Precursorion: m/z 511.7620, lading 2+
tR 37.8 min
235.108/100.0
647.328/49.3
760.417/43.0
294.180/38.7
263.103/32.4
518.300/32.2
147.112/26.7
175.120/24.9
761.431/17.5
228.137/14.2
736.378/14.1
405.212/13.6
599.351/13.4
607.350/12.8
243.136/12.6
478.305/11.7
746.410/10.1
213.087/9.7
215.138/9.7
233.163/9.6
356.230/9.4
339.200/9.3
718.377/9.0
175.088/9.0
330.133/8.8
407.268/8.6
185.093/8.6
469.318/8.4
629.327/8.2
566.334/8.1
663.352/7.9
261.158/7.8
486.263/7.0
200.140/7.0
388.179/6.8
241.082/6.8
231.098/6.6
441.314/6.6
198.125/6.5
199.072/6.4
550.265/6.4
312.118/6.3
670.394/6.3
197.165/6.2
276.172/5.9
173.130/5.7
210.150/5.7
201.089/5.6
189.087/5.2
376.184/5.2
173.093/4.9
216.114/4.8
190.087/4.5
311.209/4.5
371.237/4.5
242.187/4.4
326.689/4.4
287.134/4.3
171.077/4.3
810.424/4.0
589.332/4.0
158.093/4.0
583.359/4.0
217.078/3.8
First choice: DFLEITER
Chance of being right: 0.99
Modified residues: none
Elemental formula: C45H71N11O16
Monoisotopic mass: 1021.5080 Da
Error: +1.4 ppm
Share of listed intensity explained: 48%
Backbone bonds with an ion: 5 of 7
Source protein: Sperm-associated microtubule inner protein 5 (SPMIP5, Q8WW14)
Position in protein: 136-143
Organism: Homo sapiens
Order taken from the database: D1-F2, T6-E7
Fragment assignments:
y1: 175.120
y3: 405.212
y4: 518.300
y5: 647.328
y6: 760.417
b2: 263.103
b3: 376.184
y1-NH3: 158.093
y2-NH3: 287.134
y3-NH3: 388.179
y5-H2O: 629.327
a2: 235.108
internal-TE-H2O: 213.087
internal-IT: 215.138
internal-TE: 231.098
internal-LE: 243.136
internal-FL: 261.158

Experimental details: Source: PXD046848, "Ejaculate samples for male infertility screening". Organism(s): Homo sapiens. Sample conditions: material: spermatozoa; clinical group: healthy normozoospermic fertile. The proteins were cleaved with trypsin. Instrument for these spectra: Q Exactive HF.